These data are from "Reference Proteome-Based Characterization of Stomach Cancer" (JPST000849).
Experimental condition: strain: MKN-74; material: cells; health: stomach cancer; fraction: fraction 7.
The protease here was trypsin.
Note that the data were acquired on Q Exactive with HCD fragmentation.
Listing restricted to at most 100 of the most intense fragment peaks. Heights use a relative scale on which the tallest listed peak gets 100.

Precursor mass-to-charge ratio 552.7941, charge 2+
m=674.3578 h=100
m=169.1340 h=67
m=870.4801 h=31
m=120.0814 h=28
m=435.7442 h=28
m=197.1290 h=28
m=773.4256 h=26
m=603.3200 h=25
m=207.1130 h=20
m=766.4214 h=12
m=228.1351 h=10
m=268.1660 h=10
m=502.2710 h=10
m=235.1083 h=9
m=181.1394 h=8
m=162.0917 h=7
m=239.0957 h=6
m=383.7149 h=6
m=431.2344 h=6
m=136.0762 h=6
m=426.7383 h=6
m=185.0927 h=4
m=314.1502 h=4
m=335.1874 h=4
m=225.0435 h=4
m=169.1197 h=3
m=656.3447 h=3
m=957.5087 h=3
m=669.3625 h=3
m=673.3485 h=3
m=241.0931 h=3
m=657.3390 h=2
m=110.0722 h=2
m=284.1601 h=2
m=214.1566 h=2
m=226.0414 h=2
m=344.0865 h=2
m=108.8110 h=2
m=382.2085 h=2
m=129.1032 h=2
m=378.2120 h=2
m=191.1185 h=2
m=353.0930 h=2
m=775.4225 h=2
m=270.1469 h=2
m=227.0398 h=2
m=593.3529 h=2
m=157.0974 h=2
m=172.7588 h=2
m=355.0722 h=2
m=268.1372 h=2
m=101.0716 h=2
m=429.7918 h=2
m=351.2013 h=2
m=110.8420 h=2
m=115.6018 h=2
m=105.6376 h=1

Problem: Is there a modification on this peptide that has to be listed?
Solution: The answer is yes: a heavy SILAC label on R10.

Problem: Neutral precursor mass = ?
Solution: (m/z − 1.00728) × 2 = 1103.574 Da.

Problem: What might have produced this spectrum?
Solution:
1. FSPVATASYR(+6.02) [99%]

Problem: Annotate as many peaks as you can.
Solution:
m/z 674.3578: b(7)
m/z 169.1340: int. PV-CO
m/z 870.4801: y(8)
m/z 120.0814: F immonium
m/z 435.7442: y(8)++
m/z 197.1290: int. PV
m/z 773.4256: y(7)
m/z 603.3200: b(6)
m/z 207.1130: a(2)
m/z 268.1660: int. PVA
m/z 502.2710: b(5)
m/z 235.1083: b(2)
m/z 181.1394: y(1)
m/z 431.2344: b(4)
m/z 136.0762: Y immonium
m/z 426.7383: y(8)-H2O++
m/z 185.0927: int. SP
m/z 314.1502: b(3)-H2O
m/z 656.3447: b(7)-H2O
m/z 957.5087: y(9)
m/z 657.3390: y(6)-NH3
m/z 284.1601: int. SPV
m/z 378.2120: y(7)-H2O++
m/z 157.0974: int. SP-CO

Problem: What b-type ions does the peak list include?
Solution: b2, b4, b5, b6 and b7.

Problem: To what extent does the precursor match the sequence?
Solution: Calculated m/z: 552.7926; error: +2.7 ppm.

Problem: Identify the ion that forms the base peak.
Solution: The peak at m/z 674.3578 belongs to b(7), i.e. the first 7 residues (FSPVATA), charge 1+.